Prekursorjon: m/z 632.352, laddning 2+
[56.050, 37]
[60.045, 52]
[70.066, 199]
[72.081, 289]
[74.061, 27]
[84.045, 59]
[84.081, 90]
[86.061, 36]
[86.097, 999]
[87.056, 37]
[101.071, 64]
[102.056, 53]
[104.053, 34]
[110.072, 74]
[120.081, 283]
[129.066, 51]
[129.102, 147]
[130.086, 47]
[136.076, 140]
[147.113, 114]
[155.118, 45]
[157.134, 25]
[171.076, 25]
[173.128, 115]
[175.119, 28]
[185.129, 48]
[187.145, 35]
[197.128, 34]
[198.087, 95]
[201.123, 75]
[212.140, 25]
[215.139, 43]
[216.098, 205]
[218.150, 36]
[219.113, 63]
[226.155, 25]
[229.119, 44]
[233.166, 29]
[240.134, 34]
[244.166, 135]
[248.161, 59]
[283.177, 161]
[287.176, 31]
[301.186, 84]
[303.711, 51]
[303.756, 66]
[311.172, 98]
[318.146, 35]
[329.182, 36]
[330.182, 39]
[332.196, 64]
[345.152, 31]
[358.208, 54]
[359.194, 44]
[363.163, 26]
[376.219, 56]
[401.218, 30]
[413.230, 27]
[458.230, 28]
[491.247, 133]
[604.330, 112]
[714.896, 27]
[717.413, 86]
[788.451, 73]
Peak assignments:
86.10 → imm(L/I)
120.08 → imm(F)
216.10 → b3
129.10 → y1-H2O
491.25 → y4
173.13 → SL-CO internal
147.11 → y1
604.33 → y5
311.17 → b4-H2O
198.09 → b3-H2O
84.08 → imm(K-NH3)
717.41 → y6
301.19 → a4
201.12 → SL internal
788.45 → y7
332.20 → LFA internal
101.07 → a2
219.11 → FA internal
248.16 → y2
84.05 → imm(Q-NH3)
376.22 → y3
358.21 → y3-H2O
60.05 → imm(S)
129.07 → b2
185.13 → AL internal
130.09 → y1-NH3
359.19 → y3-NH3
229.12 → LD internal
329.18 → b4
74.06 → imm(T)
157.13 → AL-CO internal
Candidate: AGSLFALLDQTK, firm
Chemical formula: C57H94N14O18
Theoretical neutral mass: 1262.6871 Da
Bond coverage: 10 of 11
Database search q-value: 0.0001
Source protein: DNA mismatch repair protein MutS (mutS, A0A3F3HDL0)
Taxon: Fructobacillus tropaeoli

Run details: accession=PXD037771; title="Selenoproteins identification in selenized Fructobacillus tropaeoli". Taxon: Fructobacillus tropaeoli. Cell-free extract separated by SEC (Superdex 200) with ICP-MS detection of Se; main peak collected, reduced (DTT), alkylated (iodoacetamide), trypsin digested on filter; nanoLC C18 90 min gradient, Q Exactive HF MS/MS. Recorded for this sample: strain: CRL 2034; material: cell-free extract; medium: MRSf; time: 24 h growth; extract: size-exclusion chromatography selenium peak fraction, trypsin digest. Digested with trypsin. Measured on Q Exactive HF (HCD).